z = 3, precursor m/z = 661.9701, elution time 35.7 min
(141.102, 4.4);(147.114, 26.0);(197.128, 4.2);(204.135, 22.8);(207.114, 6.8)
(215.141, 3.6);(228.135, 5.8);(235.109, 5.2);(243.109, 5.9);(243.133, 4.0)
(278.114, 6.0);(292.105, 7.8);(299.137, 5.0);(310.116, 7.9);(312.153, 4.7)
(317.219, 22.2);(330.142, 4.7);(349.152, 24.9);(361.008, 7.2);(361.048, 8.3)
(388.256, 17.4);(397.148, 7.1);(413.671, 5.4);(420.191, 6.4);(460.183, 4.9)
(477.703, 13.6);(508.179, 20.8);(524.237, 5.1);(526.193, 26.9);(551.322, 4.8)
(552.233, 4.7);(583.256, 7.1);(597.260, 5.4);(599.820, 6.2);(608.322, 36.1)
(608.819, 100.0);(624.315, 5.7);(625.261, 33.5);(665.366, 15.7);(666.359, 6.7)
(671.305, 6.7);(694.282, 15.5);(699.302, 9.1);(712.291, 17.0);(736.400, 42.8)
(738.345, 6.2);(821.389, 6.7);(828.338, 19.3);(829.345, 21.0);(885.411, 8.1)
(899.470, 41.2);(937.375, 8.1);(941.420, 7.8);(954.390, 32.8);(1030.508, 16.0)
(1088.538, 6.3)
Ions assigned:
m/z 147.114: y1
m/z 204.135: y2
m/z 207.114: internal YA-CO
m/z 235.109: internal YA
m/z 243.109: internal NQ
m/z 278.114: internal NY
m/z 292.105: b3-H2O
m/z 310.116: b3
m/z 317.219: y3
m/z 330.142: internal SNQ
m/z 349.152: internal YAN
m/z 388.256: y4
m/z 397.148: b4
m/z 413.671: b8^2+
m/z 420.191: internal ANYA
m/z 477.703: b9^2+
m/z 508.179: b5-H2O
m/z 526.193: b5
m/z 551.322: y5
m/z 625.261: b6
m/z 665.366: y6
m/z 694.282: b7-H2O
m/z 712.291: b7
m/z 736.400: y7
m/z 899.470: y8
m/z 937.375: b9-NH3
m/z 954.390: b9
m/z 1030.508: y9
Call: GDHSEVSNQMYANYAIGK 99%
Modifications: none | Elemental formula: C84H126N24O30S | Precursor error: +4.6 ppm | Explained intensity: 59% | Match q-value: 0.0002 | From protein: V-type proton ATPase subunit B (vatB, Q76NU1) | Protein positions: 390-407 | Taxon: Dictyostelium discoideum | Stretches of unproven order: G1-H3

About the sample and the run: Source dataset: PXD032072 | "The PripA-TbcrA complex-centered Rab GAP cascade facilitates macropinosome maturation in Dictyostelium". Material from Dictyostelium discoideum was analysed. The protein sample was treated with trypsin for digestion. Instrument: Q Exactive; fragmentation: HCD.